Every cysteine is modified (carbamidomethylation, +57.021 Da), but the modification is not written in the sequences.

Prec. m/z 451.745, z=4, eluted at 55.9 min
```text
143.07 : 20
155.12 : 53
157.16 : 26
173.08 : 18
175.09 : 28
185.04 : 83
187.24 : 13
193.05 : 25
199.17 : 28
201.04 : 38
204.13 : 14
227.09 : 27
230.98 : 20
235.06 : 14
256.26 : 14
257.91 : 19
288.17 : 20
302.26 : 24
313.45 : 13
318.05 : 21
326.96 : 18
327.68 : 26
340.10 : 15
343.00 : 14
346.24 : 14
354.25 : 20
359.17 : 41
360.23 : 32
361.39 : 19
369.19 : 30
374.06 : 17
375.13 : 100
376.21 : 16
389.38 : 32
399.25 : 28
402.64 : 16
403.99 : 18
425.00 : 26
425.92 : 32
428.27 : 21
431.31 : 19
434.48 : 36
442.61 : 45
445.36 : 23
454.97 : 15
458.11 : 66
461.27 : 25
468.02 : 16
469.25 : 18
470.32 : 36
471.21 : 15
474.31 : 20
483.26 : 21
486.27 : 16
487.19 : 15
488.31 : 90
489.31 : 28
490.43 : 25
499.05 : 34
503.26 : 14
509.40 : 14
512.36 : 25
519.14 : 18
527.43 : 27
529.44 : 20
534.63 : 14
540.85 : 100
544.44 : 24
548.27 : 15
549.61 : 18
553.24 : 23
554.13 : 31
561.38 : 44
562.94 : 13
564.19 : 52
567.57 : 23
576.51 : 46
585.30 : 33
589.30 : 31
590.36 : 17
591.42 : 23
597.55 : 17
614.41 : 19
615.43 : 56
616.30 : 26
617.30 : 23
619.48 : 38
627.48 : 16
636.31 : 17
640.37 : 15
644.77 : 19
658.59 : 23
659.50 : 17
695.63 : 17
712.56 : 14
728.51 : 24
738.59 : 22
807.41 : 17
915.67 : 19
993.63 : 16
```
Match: DDPSK[+8.0142]PVHLTAFLGYK[+8.0142] (99%)
Modifications: a heavy SILAC label on K5 and a heavy SILAC label on K16 | Elemental formula: C71[13C]12H126N16[15N]4O24 | Calculated monoisotopic mass: 1802.9538 Da | Cleavages seen: 11 of 15 | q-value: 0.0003 | Protein match: Large ribosomal subunit protein uL3 (RPL3, P39023) | Organism: Homo sapiens | Neutral mass: 1802.951 Da | Stretches of unproven order: P3-S4, P6-V7, T10-A11
Labelled peaks: y1 = 155.12, b2 = 230.98, y2 = 318.05, y3 = 375.13, y3+i = 376.21, b8^2 = 442.61, y4-18 = 470.32, y4-18+i = 471.21, y4 = 488.31, y4+i = 489.31, y9^2 = 529.44, b11^2 = 585.30, y11^2 = 627.48, y12^2 = 695.63, y7 = 807.41

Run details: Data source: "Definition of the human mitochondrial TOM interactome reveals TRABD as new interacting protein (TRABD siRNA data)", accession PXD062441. Sampled organism(s): Homo sapiens. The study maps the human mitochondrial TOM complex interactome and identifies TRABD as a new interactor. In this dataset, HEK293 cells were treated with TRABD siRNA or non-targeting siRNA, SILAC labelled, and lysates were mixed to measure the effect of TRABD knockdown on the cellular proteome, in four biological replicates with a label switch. Recorded for this sample: strain: HEK293 Flp-In T-REx; material: whole cell lysate; medium: SILAC DMEM high glucose with 10% dialyzed FBS; time: 72 h after siRNA transfection; silac mix: TRABD siRNA versus non-targeting siRNA. Digestion enzyme: trypsin. For these measurements the instrument was Orbitrap Ascend and fragmentation was done by HCD. Low-resolution MS/MS; allow 0.5 m/z on fragment masses.